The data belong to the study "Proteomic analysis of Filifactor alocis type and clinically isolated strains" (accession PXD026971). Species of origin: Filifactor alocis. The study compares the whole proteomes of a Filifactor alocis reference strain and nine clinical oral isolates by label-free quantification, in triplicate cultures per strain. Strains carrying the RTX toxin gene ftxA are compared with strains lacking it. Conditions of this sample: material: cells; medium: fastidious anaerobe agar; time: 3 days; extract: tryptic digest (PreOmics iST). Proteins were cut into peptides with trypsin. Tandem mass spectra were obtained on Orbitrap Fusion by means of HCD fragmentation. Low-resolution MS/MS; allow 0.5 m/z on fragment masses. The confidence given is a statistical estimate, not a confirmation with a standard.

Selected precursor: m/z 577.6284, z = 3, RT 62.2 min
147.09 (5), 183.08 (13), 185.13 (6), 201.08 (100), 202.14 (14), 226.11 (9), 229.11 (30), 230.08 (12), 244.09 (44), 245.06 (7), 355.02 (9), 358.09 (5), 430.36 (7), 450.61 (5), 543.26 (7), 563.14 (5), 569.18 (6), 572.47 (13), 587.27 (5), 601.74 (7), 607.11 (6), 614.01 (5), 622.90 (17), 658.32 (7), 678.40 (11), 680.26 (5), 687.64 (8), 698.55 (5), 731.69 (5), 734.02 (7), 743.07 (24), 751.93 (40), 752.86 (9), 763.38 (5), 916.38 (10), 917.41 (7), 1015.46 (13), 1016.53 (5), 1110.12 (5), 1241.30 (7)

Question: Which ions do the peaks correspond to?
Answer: 147.09 y(1); 201.08 a(2); 226.11 y(2)-18; 229.11 b(2); 244.09 y(2); 358.09 b(3); 543.26 y(5); 572.47 y(10)^2; 622.90 y(11)^2; 658.32 y(6); 678.40 y(12)-18^2; 743.07 y(13)-18^2; 751.93 y(13)^2; 916.38 y(8); 917.41 y(8)+i; 1015.46 y(9); 1016.53 y(9)+i

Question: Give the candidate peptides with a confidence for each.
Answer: DLEETKVEEDLSVPK
Confidence: 0.99

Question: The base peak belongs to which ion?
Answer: You are looking at a(2) at m/z 201.08, which corresponds to the first 2 residues (DL), charge 1+, minus CO.